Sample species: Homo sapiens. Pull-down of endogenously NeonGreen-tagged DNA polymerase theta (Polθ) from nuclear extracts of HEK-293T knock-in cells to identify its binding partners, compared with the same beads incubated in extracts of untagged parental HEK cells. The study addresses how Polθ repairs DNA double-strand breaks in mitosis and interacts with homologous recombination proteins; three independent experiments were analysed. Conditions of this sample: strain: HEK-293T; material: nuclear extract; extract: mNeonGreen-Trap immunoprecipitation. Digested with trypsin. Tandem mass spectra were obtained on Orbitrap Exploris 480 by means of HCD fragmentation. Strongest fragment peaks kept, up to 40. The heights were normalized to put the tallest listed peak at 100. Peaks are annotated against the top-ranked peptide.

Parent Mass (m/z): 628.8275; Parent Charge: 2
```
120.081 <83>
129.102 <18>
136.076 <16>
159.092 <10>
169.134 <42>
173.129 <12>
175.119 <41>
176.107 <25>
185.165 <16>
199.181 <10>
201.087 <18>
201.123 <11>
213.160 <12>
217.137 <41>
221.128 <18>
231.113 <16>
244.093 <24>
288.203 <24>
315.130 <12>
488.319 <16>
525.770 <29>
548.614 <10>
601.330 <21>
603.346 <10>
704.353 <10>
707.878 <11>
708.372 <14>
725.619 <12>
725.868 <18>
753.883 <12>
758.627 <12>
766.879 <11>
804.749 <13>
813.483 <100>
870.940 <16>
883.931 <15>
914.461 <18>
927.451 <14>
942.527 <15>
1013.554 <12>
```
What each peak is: 175.119 -> y1, 288.203 -> y2, 488.319 -> y4, 603.346 -> y5, 813.483 -> y7, 942.527 -> y8, 1013.554 -> y9, 244.093 -> b3, 315.130 -> b4
Call: GGEAEPLDLSLR
Confidence in the match: almost certain, 99%
Calculated monoisotopic mass: 1255.6408 Da
Backbone bonds with an ion: 7 of 11
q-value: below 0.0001
Organism: Homo sapiens
Measured neutral mass: 1255.640 Da